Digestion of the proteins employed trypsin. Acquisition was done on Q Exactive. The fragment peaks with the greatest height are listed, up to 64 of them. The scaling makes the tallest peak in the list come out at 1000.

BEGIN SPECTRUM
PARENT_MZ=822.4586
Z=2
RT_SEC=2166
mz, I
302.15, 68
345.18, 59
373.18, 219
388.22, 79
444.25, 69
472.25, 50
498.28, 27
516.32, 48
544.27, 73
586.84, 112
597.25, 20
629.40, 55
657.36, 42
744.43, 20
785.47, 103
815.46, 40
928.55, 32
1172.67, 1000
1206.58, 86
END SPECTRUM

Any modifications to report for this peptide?
Modifications to report: none.

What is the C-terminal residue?
Lysine, symbol K.

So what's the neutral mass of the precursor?
First m/z − 1.00728, then × 2: 1642.903 Da.

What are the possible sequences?
VSDAVPFLADLKPSGK (prob. 0.99)

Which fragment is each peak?
345.18 a4; 373.18 b4; 388.22 y4; 444.25 a5; 472.25 b5; 516.32 y5; 586.84 y11^2; 629.40 y6; 744.43 y7; 815.46 y8; 928.55 y9; 1172.67 y11

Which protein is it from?
Dihydroxy-acid dehydratase, chloroplastic (DHAD, Q9LIR4), residues 347 to 362; number of other genes with the same peptide: 1.

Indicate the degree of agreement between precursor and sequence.
The computed m/z is 822.4538; the error is therefore +5.9 ppm.

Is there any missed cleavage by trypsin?
Zero missed sites.